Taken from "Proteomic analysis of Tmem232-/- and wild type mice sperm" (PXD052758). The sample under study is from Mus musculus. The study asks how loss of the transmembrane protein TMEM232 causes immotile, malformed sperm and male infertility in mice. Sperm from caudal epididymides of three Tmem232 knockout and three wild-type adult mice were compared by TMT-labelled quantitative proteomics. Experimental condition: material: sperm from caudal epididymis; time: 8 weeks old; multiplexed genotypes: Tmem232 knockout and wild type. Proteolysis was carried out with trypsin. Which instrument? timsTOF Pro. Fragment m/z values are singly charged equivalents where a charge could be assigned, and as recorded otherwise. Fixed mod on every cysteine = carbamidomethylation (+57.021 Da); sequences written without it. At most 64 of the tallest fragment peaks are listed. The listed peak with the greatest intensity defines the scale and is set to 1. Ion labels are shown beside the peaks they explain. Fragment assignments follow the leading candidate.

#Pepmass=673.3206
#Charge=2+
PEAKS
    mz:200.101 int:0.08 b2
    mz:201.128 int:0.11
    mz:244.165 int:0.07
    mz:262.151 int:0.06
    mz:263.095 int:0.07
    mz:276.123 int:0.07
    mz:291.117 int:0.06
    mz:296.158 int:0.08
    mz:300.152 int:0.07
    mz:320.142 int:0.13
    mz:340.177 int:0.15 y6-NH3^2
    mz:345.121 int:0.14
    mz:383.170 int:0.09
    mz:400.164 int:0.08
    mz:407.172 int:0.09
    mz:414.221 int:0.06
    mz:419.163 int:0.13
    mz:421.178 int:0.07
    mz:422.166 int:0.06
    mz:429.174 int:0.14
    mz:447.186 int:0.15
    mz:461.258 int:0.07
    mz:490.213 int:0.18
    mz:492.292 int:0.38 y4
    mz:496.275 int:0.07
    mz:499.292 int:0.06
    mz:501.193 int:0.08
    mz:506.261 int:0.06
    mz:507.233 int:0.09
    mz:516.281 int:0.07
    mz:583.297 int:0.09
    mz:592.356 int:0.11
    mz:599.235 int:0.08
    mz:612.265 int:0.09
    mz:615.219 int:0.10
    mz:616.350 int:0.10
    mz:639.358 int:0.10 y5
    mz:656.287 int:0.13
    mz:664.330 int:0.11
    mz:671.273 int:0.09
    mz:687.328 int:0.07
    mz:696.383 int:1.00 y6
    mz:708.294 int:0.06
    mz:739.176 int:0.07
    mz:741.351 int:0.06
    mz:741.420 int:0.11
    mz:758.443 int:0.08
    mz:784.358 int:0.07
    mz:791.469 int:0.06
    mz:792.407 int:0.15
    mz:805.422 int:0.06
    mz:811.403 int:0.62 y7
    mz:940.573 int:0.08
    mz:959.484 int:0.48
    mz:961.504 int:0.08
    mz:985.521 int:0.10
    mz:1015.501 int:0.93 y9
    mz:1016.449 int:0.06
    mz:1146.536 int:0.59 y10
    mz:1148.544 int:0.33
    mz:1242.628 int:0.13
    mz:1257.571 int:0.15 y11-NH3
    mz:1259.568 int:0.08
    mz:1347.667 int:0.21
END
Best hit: AQMGFDGFFLGR, 99%
Molecular formula: C62H88N16O16S; Error: -1.4 ppm; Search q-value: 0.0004; Taxon: Mus musculus; Neutral mass: 1344.627 Da; Termini: one end was not made by the enzyme; Stretches of unproven order: A1-Q2, G4-F5, F9-R12